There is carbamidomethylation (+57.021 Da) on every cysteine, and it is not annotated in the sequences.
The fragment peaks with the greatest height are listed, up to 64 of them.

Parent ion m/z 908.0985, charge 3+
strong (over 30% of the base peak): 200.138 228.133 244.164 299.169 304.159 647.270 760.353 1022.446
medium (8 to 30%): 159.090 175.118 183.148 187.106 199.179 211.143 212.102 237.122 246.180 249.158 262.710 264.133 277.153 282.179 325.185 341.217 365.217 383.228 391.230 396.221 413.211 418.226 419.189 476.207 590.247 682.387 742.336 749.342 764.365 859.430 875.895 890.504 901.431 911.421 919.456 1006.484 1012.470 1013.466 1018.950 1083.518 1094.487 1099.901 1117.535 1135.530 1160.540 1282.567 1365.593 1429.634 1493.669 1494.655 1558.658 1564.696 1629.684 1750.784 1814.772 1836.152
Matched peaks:
175.118 → y1 +R
304.159 → y2 +E
419.189 → y3 +D
476.207 → y4 +G
590.247 → y5 +N
647.270 → y6 +G
760.353 → y7 +L
1022.446 → y9 +DF
1135.530 → y10 +L
1282.567 → y11 +M[Oxidation]
1814.772 → y16
228.133 → b2 +NI
299.169 → b3 +A
413.211 → b4 +N
742.336 → y7-18
1365.593 → y12-64
1493.669 → y14-64
1564.696 → y15-64
1750.784 → y16-64
890.504 → b9-18
200.138 → a2
183.148 → PI-28 internal
211.143 → PI internal
212.102 → NP internal
282.179 → PIA internal
325.185 → NPI internal
383.228 → PIAT internal
396.221 → IANP internal
682.387 → PIATIW internal
159.090 → immonium W
Candidates:
1. NIANPIATIWAGAM[Oxidation]M[Oxidation]LDFLGNGDER (confident)
Formula: C118H184N32O38S2 | Monoisotopic mass: 2721.2891 Da | Precursor error: -5.7 ppm | Bond coverage: 14 of 24 | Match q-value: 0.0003 | Neutral mass: 2721.274 Da

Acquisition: Proteolysis was carried out with trypsin. Recorded with HCD fragmentation (instrument: Orbitrap Fusion Lumos).